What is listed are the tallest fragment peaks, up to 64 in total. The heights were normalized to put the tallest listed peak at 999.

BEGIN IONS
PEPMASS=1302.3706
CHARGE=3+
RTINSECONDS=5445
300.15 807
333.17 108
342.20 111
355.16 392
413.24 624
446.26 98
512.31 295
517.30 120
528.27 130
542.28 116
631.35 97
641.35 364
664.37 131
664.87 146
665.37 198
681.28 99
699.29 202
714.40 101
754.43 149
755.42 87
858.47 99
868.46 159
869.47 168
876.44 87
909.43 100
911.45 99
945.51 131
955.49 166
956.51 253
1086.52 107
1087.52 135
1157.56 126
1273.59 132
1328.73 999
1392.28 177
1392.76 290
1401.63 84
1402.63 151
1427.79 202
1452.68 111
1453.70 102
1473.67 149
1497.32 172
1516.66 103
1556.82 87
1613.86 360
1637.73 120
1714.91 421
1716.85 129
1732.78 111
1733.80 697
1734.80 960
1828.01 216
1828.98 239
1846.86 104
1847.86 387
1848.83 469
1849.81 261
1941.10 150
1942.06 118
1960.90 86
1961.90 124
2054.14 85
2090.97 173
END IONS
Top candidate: VLPAADGGTEPLPEGLFWLLLTGEVPTK[Carboxymethyl]SQVQQLSR (prob. 0.30)
Assignments: {"y5": 631.35, "y7 +QV": 858.47, "y8 +S": 945.51, "y16": 1828.98, "y17 +L": 1942.06, "y24^2+": 1392.76, "b10": 911.45}

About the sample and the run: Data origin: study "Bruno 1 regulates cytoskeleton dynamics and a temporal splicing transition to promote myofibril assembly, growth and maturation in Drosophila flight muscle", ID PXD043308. The sample was prepared from Drosophila melanogaster. Protease for the digest: trypsin. Instrument: Q Exactive HF, HCD.